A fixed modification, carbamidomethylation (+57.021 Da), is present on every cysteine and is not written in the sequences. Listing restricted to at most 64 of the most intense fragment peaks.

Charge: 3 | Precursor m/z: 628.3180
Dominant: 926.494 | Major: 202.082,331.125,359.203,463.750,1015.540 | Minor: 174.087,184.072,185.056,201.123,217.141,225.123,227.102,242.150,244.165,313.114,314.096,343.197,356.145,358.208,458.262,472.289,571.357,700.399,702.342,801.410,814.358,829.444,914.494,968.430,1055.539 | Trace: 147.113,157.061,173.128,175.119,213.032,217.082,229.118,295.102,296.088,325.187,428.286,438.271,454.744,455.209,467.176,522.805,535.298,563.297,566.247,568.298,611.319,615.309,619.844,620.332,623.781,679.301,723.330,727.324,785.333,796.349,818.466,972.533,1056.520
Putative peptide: KPQEEDSPGPSTSSVIPK (confidence 0.90)
Formula: C80H131N21O31; Mass error: +0.1 ppm; Explained intensity: 7%; Neutral mass: 1881.932 Da; Order taken from the database: K1-D6, S11-I16
Labelled peaks: 147.11 = y1+; 244.17 = y2+; 458.26 = y9++; 535.30 = y11++; 727.32 = b6+; 796.35 = b7-H2O+; 814.36 = b7+; 818.47 = y8+; 968.43 = b9+; 972.53 = y10+
Likely co-fragmented peptide: LQTLVSEQPNK, 2+, precursor 628.85. Ions: 242.15 = b2+; 343.20 = b3+; 358.21 = y3+; 615.31 = y5+; 702.34 = y6+; 801.41 = y7+; 914.49 = y8+; 1015.54 = y9+

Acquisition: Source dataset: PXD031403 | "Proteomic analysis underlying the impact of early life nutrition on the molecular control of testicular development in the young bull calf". The biological material was derived from Bos taurus. Experimental condition: material: testes parenchyma. Enzyme: trypsin. The mass spectrometer used was Q Exactive, with HCD as the fragmentation method.